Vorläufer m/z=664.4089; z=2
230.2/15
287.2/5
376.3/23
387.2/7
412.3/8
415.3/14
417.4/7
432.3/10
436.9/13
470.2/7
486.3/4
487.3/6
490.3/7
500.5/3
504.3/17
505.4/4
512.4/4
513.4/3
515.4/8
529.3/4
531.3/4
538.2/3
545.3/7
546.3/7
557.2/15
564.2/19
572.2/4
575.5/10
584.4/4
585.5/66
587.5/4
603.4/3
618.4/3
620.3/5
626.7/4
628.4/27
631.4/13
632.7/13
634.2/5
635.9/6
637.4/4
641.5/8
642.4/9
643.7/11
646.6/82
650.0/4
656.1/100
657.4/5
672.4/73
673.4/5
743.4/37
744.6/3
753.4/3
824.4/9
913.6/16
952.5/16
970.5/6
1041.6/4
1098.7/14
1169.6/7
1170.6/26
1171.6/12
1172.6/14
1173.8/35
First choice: (+229.16)-GQK(+42.01)APAQK(+229.16)
Est. probability: 99%
Precursor mass error: +0.5 ppm | Matched intensity: 39% | Cleavages seen: 7 of 7 | Taxon: Homo sapiens | Measured neutral mass: 1326.803 Da | Order not fixed by the main ion series: none
Peaks accounted for: 376.3: y1 | 504.3: y2 | 575.5: y3 | 672.4: y4 | 743.4: y5 | 913.6: y6 | 1041.6: y7 | 287.2: b1 | 415.3: b2 | 585.5: b3 | 753.4: b5 | 824.4: b6 | 952.5: b7 | 486.3: y2-H2O | 487.3: y2-NH3 | 387.2: a2 | 628.4: a4 | 505.4: y2 13C | 673.4: y4 13C | 744.6: y5 13C

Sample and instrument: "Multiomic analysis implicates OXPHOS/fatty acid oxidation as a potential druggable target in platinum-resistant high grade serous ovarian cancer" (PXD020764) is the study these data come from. The sample was obtained from Homo sapiens. Conditions of this sample: material: cells; health: high grade serous ovarian cancer; extract: acetyl-lysine peptide enrichment (acetylome); multiplexed conditions: cell line pairs (platinum-sensitive and resistant), carboplatin 8 h, 24 h or vehicle, plus bridge channel. Enzyme: trypsin. Acquisition details: instrument Orbitrap Fusion, fragmentation CID. Expect fragment mass errors of up to 0.5 m/z.